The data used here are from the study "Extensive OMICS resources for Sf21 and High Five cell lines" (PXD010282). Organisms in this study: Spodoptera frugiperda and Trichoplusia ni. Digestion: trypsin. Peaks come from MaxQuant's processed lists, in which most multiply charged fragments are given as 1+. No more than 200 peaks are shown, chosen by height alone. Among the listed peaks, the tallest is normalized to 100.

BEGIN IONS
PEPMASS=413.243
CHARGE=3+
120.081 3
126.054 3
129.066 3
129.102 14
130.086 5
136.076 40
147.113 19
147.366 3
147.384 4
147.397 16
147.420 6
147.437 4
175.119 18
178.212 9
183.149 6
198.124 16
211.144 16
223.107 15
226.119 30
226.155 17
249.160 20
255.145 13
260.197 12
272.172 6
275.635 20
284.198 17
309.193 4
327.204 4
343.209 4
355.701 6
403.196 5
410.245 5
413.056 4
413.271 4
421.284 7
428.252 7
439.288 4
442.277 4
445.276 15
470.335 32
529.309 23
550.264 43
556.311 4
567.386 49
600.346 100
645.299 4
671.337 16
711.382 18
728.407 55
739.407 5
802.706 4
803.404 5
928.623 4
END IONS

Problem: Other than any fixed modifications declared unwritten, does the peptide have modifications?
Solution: None to report.

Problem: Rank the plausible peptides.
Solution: KPTTQDPPLLK, confident, 99%

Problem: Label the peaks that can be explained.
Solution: 129.102 [y1-18] | 130.086 [y1-17] | 147.113 [y1] | 226.155 [b2] | 260.197 [y2] | 284.198 [y5^2] | 309.193 [b3-18] | 327.204 [b3] | 410.245 [b4-18] | 421.284 [internal PPLL] | 428.252 [b4] | 470.335 [y4] | 556.311 [b5] | 567.386 [y5] | 671.337 [b6]

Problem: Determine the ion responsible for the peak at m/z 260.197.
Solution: What appears at m/z 260.197 is y2, namely the last 2 residues (LK), charge 1+.

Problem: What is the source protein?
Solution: Protein suppressor of white apricot-like (LOC113503148, A0A7E5WJ66, Trichoplusia ni), residues 362 to 372; it is shared, with other genes numbering 1.